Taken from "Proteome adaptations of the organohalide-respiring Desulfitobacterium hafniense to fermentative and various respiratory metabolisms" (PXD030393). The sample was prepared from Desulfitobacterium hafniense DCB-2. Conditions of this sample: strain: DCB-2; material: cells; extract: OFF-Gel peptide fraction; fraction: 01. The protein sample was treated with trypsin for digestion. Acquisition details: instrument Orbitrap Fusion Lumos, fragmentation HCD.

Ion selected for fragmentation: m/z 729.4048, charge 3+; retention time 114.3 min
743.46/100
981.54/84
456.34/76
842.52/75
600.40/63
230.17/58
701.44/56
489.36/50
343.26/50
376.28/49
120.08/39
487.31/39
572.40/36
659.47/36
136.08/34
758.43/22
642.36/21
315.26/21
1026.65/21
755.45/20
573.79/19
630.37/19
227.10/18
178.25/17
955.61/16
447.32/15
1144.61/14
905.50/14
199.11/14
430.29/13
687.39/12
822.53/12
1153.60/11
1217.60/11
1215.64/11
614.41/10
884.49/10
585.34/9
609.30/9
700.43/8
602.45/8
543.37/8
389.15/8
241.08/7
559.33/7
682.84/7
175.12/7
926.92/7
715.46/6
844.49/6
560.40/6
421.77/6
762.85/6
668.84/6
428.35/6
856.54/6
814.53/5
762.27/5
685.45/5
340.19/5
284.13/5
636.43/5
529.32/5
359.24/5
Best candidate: (tmt)-LLPM(diox)QEEDFYGILK(tmt)
Match probability: 0.90
Runners-up: nothing close
Monoisotopic mass: 2185.1746 Da
Error: +8.2 ppm
Explained intensity: 35%
Bonds covered: 9 of 13
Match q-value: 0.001
Species: Desulfitobacterium hafniense
Observed mass: 2185.193 Da
Residues the ladder does not order: P3-Q5, E6-D8
Assigned peaks: 376.28: y1 +K(tmt); 489.36: y2 +L; 602.45: y3 +I; 659.47: y4 +G; 822.53: y5 +Y; 343.26: b1 +(tmt)-L; 456.34: b2 +L; 844.49: b5 +PM(diox)Q; 1217.60: b8 +EED; 315.26: a1; 428.35: a2; 389.15: int. PM(diox)Q; 762.27: int. PM(diox)QEED; 120.08: Imm-F; 136.08: Imm-Y; 230.17: cleaved tag